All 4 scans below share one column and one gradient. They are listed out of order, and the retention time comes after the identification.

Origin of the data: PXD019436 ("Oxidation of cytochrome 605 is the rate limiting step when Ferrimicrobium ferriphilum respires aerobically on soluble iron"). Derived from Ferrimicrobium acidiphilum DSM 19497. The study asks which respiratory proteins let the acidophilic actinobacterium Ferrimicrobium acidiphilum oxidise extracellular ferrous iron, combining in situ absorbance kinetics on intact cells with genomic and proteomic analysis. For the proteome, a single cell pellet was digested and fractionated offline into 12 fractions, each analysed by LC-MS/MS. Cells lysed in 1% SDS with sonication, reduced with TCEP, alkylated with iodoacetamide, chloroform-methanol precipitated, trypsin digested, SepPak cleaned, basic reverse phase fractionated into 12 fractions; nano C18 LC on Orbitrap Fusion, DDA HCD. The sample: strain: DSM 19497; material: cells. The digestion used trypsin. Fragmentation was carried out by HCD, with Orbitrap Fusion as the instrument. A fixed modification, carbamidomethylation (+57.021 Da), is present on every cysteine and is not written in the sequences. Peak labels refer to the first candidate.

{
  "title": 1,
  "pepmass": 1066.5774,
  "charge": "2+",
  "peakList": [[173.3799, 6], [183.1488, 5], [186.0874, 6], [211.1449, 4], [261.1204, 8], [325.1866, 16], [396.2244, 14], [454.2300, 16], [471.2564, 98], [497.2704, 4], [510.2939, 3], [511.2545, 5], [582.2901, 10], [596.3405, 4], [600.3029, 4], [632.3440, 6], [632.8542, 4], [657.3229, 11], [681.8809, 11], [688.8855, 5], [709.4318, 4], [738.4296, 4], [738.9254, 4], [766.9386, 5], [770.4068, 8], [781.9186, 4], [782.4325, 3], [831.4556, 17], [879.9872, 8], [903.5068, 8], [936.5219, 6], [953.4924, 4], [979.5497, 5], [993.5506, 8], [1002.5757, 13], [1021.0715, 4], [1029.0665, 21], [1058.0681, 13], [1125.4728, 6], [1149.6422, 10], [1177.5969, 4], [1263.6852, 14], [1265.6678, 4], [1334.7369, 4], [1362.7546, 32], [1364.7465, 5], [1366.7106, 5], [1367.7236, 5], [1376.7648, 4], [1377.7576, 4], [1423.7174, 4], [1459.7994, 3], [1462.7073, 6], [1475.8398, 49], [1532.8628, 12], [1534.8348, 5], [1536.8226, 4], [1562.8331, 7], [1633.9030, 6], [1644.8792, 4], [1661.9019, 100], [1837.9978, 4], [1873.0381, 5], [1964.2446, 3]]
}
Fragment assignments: 261.12 (y3 +NAG), 471.26 (y5 +PL), 600.30 (y6 +E), 657.32 (y7 +G), 770.41 (y8 +I), 1366.71 (y13), 1536.82 (y15 +LG), 497.27 (b6), 596.34 (b7 +V), 709.43 (b8 +L), 903.51 (b10 +GH), 1002.58 (b11 +V), 1149.64 (b12 +F), 1263.69 (b13 +N), 632.34 (b13^2), 1362.75 (b14 +V), 681.88 (b14^2), 1475.84 (b15 +I), 738.43 (b15^2), 1532.86 (b16 +G), 766.94 (b16^2), 1661.90 (b17 +E), 831.46 (b17^2), 879.99 (b18^2 +P), 936.52 (b19^2 +L), 993.55 (b20^2 +N), 1029.07 (b21^2 +A), 454.23 (y5-NH3), 582.29 (y6-H2O), 1644.88 (b17-NH3), 1633.90 (a17), 1058.07 (precursor-NH3^2), 183.15 (internal-PL-CO), 186.09 (internal-NA), 211.14 (internal-PL), 325.19 (internal-PLN), 396.22 (internal-PLNA), 738.93 (b15^2 M+1), 1367.72 (y13 M+1)
Top candidate: VPVGSGVLGHVFNVIGEPLNAG
Estimated probability: 0.99
Eluted at 45.6 min

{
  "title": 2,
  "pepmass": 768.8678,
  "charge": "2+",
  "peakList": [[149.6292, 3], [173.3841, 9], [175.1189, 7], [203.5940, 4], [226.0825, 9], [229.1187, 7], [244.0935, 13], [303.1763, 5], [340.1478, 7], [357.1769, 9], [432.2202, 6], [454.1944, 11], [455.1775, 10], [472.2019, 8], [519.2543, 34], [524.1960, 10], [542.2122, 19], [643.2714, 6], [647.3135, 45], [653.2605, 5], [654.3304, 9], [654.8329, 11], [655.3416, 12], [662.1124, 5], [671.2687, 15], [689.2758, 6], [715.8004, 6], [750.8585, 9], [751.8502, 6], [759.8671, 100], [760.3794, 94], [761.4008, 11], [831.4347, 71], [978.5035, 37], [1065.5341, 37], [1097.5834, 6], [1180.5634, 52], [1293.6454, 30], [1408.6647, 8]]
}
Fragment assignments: 175.12 (y1 +R), 303.18 (y2 +Q), 432.22 (y3 +Q[+0.9840]), 519.25 (y4 +S), 647.31 (y5 +Q), 831.43 (y7 +AL), 978.50 (y8 +F), 1065.53 (y9 +S), 1180.56 (y10 +D), 1293.65 (y11 +L), 1408.66 (y12 +D), 244.09 (b2 +QD), 357.18 (b3 +L), 472.20 (b4 +D), 226.08 (b2-H2O), 340.15 (b3-NH3), 454.19 (b4-H2O), 455.18 (b4-NH3), 542.21 (b5-NH3), 689.28 (b6-NH3), 759.87 (precursor-H2O^2), 229.12 (internal-DL)
Top candidate: QDLDSFALQSQ[+0.9840]QR
Estimated probability: 0.85
Alternatives: QDLDSFALQSQQ[+0.9840]R 0.15
The peaks do not settle the modification site.
Eluted at 30.9 min

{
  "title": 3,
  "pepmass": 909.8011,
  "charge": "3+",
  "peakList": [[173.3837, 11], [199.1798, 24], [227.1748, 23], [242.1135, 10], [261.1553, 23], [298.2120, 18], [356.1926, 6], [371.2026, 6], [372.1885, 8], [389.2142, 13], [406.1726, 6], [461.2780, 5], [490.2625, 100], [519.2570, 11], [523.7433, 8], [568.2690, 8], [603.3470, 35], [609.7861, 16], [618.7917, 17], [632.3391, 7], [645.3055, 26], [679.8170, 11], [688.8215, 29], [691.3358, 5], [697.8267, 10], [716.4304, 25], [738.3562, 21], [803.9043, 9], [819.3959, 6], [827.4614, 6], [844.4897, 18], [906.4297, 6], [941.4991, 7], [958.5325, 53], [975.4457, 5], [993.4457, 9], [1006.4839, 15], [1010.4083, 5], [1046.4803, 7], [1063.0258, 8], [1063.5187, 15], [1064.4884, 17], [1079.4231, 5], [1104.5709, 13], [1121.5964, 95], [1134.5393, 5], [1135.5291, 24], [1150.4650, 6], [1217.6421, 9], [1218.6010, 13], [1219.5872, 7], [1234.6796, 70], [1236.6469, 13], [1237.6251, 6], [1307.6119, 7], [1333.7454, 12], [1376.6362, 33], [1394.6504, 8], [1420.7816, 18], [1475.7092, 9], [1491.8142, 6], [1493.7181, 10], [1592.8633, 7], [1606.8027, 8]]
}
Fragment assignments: 261.16 (y2 +NK), 389.21 (y3 +Q), 490.26 (y4 +T), 603.35 (y5 +I), 716.43 (y6 +L), 844.49 (y7 +Q), 958.53 (y8 +N), 1121.60 (y9 +Y), 1234.68 (y10 +L), 1333.75 (y11 +V), 1420.78 (y12 +S), 1491.81 (y13 +A), 1592.86 (y14 +T), 227.17 (b2 +LI), 298.21 (b3 +A), 461.28 (b4 +Y), 691.34 (b6 +N[+0.9840]D), 819.40 (b7 +Q), 906.43 (b8 +S), 993.45 (b9 +S), 1064.49 (b10 +A), 1135.53 (b11 +A), 1307.61 (b13 +TA), 1394.65 (b14 +S), 1493.72 (b15 +V), 1606.80 (b16 +L), 371.20 (y3-H2O), 372.19 (y3-NH3), 827.46 (y7-NH3), 941.50 (y8-NH3), 1104.57 (y9-NH3), 1217.64 (y10-NH3), 975.45 (b9-H2O), 1046.48 (b10-H2O), 1376.64 (b14-H2O), 1475.71 (b15-H2O), 199.18 (a2), 356.19 (internal-NQL), 406.17 (internal-YNQ), 519.26 (internal-LYNQ)
Top candidate: LIAYN[+0.9840]DQSSAATASVLYNQLITQNK
Estimated probability: 0.85
Alternatives: LIAYNDQ[+0.9840]SSAATASVLYNQLITQNK 0.10
The peaks do not settle the modification site.
Eluted at 42.6 min

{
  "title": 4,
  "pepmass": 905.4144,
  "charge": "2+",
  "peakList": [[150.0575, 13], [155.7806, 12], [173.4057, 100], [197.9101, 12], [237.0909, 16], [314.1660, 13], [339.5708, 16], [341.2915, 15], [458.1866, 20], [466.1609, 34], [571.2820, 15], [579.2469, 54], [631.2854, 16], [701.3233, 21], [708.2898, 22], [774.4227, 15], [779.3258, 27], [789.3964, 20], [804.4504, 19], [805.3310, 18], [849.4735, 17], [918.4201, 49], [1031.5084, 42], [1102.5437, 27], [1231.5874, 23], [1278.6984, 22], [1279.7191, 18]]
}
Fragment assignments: 150.06 (y1 +M), 237.09 (y2 +S), 466.16 (y5 +GDG), 579.25 (y6 +L), 708.29 (y7 +E), 779.33 (y8 +A), 458.19 (b4), 918.42 (b8), 1031.51 (b9 +I), 1102.54 (b10 +A), 1231.59 (b11 +E), 701.32 (b6-NH3)
Top candidate: QAEEIFAEIAELGDGSM
Estimated probability: 0.99
Eluted at 51.1 min